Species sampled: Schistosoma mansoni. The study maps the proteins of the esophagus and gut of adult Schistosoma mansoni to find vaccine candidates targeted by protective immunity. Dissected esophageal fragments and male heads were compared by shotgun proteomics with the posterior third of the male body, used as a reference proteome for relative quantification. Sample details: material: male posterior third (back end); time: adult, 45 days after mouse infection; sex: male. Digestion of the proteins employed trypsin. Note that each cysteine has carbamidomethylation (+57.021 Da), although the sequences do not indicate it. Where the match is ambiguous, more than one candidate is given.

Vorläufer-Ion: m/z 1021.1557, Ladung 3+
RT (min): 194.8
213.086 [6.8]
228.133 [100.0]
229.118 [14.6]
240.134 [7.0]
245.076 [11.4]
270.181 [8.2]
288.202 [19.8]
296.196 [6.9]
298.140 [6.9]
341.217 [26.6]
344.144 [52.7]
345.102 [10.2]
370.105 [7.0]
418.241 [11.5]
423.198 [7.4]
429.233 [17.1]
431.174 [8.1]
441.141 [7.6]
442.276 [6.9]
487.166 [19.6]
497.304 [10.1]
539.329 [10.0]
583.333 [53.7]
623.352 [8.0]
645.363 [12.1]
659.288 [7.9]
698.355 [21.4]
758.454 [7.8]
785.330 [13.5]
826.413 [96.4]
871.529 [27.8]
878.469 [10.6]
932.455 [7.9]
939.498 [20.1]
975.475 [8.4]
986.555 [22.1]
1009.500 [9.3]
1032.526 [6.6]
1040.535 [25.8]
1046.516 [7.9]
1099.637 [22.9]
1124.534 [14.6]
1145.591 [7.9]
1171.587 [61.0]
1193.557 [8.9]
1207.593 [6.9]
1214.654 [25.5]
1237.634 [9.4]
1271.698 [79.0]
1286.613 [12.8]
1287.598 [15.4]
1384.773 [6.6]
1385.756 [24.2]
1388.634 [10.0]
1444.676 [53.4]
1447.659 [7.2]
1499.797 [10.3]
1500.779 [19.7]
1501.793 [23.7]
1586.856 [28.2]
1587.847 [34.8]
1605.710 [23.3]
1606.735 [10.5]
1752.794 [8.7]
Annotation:
- 583.333: y5
- 698.355: y6 +D
- 826.413: y8 +GA
- 939.498: y9 +I
- 1040.535: y10 +T
- 1171.587: y11 +M
- 1286.613: y12 +D
- 1444.676: y14 +GT
- 228.133: b2 +LN
- 341.217: b3 +I
- 497.304: b5 +VG
- 270.181: int. IVG
- 345.102: int. DND
Best hit: LNIVGLVGSIDNDFCGTDMTIGADSALHR
ID confidence: probable
Monoisotopic mass: 3060.4645 Da; Precursor error: -6.3 ppm; Explained intensity: 39%; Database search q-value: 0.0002; Stretches of unproven order: L1-N2, V4-G5, L6-C15, G16-T17, G22-A23, S25-R29